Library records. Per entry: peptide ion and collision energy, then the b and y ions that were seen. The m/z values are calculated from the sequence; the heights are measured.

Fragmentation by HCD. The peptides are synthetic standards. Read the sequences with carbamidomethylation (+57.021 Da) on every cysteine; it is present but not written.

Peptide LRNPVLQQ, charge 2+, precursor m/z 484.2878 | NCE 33
<peaks>
147.076 (I=0.650) [y1]
241.148 (I=0.070) [b4^2+]
270.192 (I=0.120) [b2]
275.135 (I=0.110) [y2]
290.682 (I=0.070) [b5^2+]
384.235 (I=0.410) [b3]
388.219 (I=0.070) [y3]
481.288 (I=0.050) [b4]
580.357 (I=1.000) [b5]
693.441 (I=0.970) [b6]
821.499 (I=0.590) [b7]
</peaks>

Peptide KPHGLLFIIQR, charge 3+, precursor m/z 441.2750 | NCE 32
<peaks>
175.119 (I=0.240) [y1]
208.634 (I=0.030) [y3^2+]
226.155 (I=0.090) [b2]
265.176 (I=0.020) [y4^2+]
267.163 (I=0.060) [b5^2+]
303.178 (I=0.310) [y2]
323.705 (I=0.110) [b6^2+]
363.214 (I=0.020) [b3]
397.240 (I=0.110) [b7^2+]
416.262 (I=1.000) [y3]
420.235 (I=0.040) [b4]
453.782 (I=0.010) [b8^2+]
529.346 (I=0.630) [y4]
533.319 (I=0.210) [b5]
548.835 (I=0.010) [y9^2+]
646.404 (I=0.250) [b6]
676.414 (I=0.350) [y5]
789.498 (I=0.040) [y6]
793.472 (I=0.190) [b7]
906.556 (I=0.030) [b8]
959.604 (I=0.010) [y8]
</peaks>

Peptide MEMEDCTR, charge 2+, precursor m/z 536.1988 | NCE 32
<peaks>
175.119 (I=0.070) [y1]
261.090 (I=0.490) [b2]
276.167 (I=0.030) [y2]
392.131 (I=0.030) [b3]
406.157 (I=0.040) [y6^2+]
436.197 (I=0.160) [y3]
551.224 (I=0.260) [y4]
680.267 (I=0.400) [y5]
811.307 (I=1.000) [y6]
940.350 (I=0.380) [y7]
</peaks>

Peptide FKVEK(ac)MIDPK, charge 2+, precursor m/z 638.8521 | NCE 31
<peaks>
147.113 (I=0.070) [y1]
244.166 (I=1.000) [y2]
276.171 (I=0.140) [b2]
359.193 (I=0.040) [y3]
375.239 (I=0.070) [b3]
472.277 (I=0.020) [y4]
504.282 (I=0.020) [b4]
565.318 (I=0.030) [y9^2+]
603.317 (I=0.030) [y5]
674.387 (I=0.060) [b5]
773.423 (I=0.050) [y6]
805.428 (I=0.060) [b6]
902.465 (I=0.120) [y7]
918.512 (I=0.060) [b7]
1001.534 (I=0.250) [y8]
1033.539 (I=0.440) [b8]
</peaks>

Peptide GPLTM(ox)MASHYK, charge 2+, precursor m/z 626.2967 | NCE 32
<peaks>
147.113 (I=0.150) [y1]
155.081 (I=1.000) [b2]
268.166 (I=0.250) [b3]
310.176 (I=0.300) [y2]
369.213 (I=0.150) [b4]
442.194 (I=0.030) [y7^2+]
447.235 (I=0.200) [y3]
471.712 (I=0.040) [b9^2+]
492.717 (I=0.160) [y8^2+]
516.249 (I=0.060) [b5]
534.267 (I=0.250) [y4]
549.260 (I=0.030) [y9^2+]
597.786 (I=0.180) [y10^2+]
605.304 (I=0.290) [y5]
718.326 (I=0.030) [b7]
736.345 (I=0.480) [y6]
805.358 (I=0.030) [b8]
883.380 (I=0.350) [y7]
942.417 (I=0.060) [b9]
984.428 (I=0.650) [y8]
1097.512 (I=0.240) [y9]
1105.480 (I=0.030) [b10]
</peaks>

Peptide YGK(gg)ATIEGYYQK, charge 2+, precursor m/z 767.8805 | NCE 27
<peaks>
147.113 (I=0.110) [y1]
221.092 (I=0.030) [b2]
275.171 (I=0.100) [y2]
438.235 (I=0.240) [y3]
463.230 (I=0.650) [b3]
534.267 (I=0.330) [b4]
601.298 (I=0.070) [y4]
635.315 (I=0.120) [b5]
657.838 (I=0.390) [y10^2+]
658.320 (I=0.460) [y5]
686.349 (I=0.180) [y11^2+]
748.399 (I=0.130) [b6]
787.362 (I=0.470) [y6]
877.441 (I=0.110) [b7]
900.446 (I=0.290) [y7]
934.463 (I=0.030) [b8]
1001.494 (I=0.790) [y8]
1072.531 (I=1.000) [y9]
1097.526 (I=0.100) [b9]
1260.589 (I=0.060) [b10]
1314.669 (I=0.040) [y10]
1371.690 (I=0.050) [y11]
1388.648 (I=0.040) [b11]
</peaks>

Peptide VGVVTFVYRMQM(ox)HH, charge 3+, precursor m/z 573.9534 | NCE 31
<peaks>
156.077 (I=1.000) [y1]
157.097 (I=0.280) [b2]
256.166 (I=0.520) [b3]
293.136 (I=0.060) [y2]
355.234 (I=0.050) [b4]
440.171 (I=0.030) [y3]
456.282 (I=0.010) [b5]
509.721 (I=0.050) [y7^2+]
559.255 (I=0.100) [y8^2+]
632.789 (I=0.300) [y9^2+]
683.313 (I=1.000) [y10^2+]
699.270 (I=0.030) [y5]
732.847 (I=0.800) [y11^2+]
782.382 (I=0.150) [y12^2+]
782.892 (I=0.190) [b13^2+]
810.892 (I=0.720) [y13^2+]
855.371 (I=0.030) [y6]
1018.435 (I=0.040) [y7]
1117.503 (I=0.030) [y8]
</peaks>

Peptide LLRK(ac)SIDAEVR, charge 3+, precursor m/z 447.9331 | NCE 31
<peaks>
175.119 (I=0.130) [y1]
227.175 (I=0.030) [b2]
237.637 (I=0.010) [y4^2+]
274.187 (I=0.430) [y2]
277.195 (I=0.020) [b4^2+]
320.711 (I=0.090) [b5^2+]
383.277 (I=0.050) [b3]
403.230 (I=0.160) [y3]
434.766 (I=0.030) [b7^2+]
474.267 (I=0.500) [y4]
553.382 (I=0.080) [b4]
558.312 (I=0.240) [y9^2+]
589.294 (I=1.000) [y5]
614.854 (I=0.420) [y10^2+]
640.414 (I=0.390) [b5]
702.378 (I=0.090) [y6]
753.498 (I=0.050) [b6]
789.410 (I=0.040) [y7]
868.525 (I=0.050) [b7]
959.516 (I=0.020) [y8]
</peaks>

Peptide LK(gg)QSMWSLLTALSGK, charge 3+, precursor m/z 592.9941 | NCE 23
<peaks>
291.166 (I=0.130) [y3]
345.213 (I=0.080) [y7^2+]
356.229 (I=0.070) [b2]
401.755 (I=0.060) [y8^2+]
404.250 (I=0.090) [y4]
444.723 (I=0.100) [b6^2+]
475.287 (I=0.260) [y5]
488.239 (I=0.140) [b7^2+]
538.311 (I=0.120) [y10^2+]
544.781 (I=0.180) [b8^2+]
576.335 (I=1.000) [y6]
601.324 (I=0.170) [b9^2+]
651.847 (I=0.080) [b10^2+]
689.419 (I=0.700) [y7]
702.360 (I=0.330) [b5]
802.503 (I=0.240) [y8]
888.440 (I=0.140) [b6]
889.535 (I=0.250) [y9]
975.472 (I=0.170) [b7]
1075.615 (I=0.060) [y10]
1088.556 (I=0.220) [b8]
</peaks>

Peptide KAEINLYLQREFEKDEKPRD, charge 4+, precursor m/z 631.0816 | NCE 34
<peaks>
134.045 (I=0.059) [y1]
200.139 (I=0.412) [b2]
258.150 (I=0.088) [y4^2+]
290.146 (I=0.059) [y2]
322.672 (I=0.235) [y5^2+]
329.182 (I=0.147) [b3]
380.185 (I=0.235) [y6^2+]
387.199 (I=1.000) [y3]
442.266 (I=0.118) [b4]
444.233 (I=0.265) [y7^2+]
508.754 (I=0.029) [y8^2+]
515.294 (I=0.382) [y4]
556.309 (I=0.118) [b5]
582.288 (I=0.059) [y9^2+]
615.354 (I=0.059) [b10^2+]
618.311 (I=0.118) [y14^3+]
626.663 (I=0.029) [b15^3+]
644.336 (I=0.676) [y5]
656.006 (I=0.088) [y15^3+]
669.393 (I=0.147) [b6]
679.875 (I=0.059) [b11^2+]
694.020 (I=0.118) [y16^3+]
724.860 (I=0.059) [y11^2+]
731.715 (I=0.176) [y17^3+]
753.409 (I=0.059) [b12^2+]
759.363 (I=0.441) [y6]
774.729 (I=0.147) [y18^3+]
788.889 (I=0.176) [y12^2+]
798.408 (I=0.235) [y19^3+]
817.930 (I=0.088) [b13^2+]
832.456 (I=0.029) [b7]
845.431 (I=0.412) [y13^2+]
887.458 (I=0.088) [y7]
926.963 (I=0.500) [y14^2+]
939.491 (I=0.059) [b15^2+]
983.505 (I=0.235) [y15^2+]
1016.501 (I=0.059) [y8]
1040.526 (I=0.382) [y16^2+]
1097.069 (I=0.088) [y17^2+]
</peaks>

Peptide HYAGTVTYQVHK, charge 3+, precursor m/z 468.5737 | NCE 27
<peaks>
147.113 (I=0.160) [y1]
256.153 (I=0.030) [y4^2+]
284.172 (I=0.420) [y2]
301.130 (I=0.350) [b2]
315.156 (I=0.020) [b6^2+]
337.685 (I=0.200) [y5^2+]
365.680 (I=0.190) [b7^2+]
372.167 (I=0.040) [b3]
383.240 (I=0.240) [y3]
388.208 (I=0.430) [y6^2+]
429.188 (I=0.140) [b4]
437.743 (I=0.070) [y7^2+]
488.267 (I=0.020) [y8^2+]
511.299 (I=0.340) [y4]
516.777 (I=0.030) [y9^2+]
530.236 (I=0.920) [b5]
552.296 (I=0.070) [y10^2+]
629.304 (I=0.660) [b6]
633.828 (I=0.050) [y11^2+]
674.362 (I=0.880) [y5]
730.352 (I=0.190) [b7]
775.410 (I=1.000) [y6]
874.478 (I=0.070) [y7]
893.415 (I=0.030) [b8]
1021.474 (I=0.020) [b9]
1032.547 (I=0.040) [y9]
1120.542 (I=0.040) [b10]
</peaks>

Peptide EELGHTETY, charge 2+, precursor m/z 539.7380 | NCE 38
<peaks>
182.081 (I=1.000) [y1]
259.092 (I=0.160) [b2]
283.129 (I=0.290) [y2]
566.257 (I=0.050) [b5]
667.305 (I=0.040) [b6]
707.299 (I=0.040) [y6]
796.347 (I=0.030) [b7]
820.384 (I=0.030) [y7]
</peaks>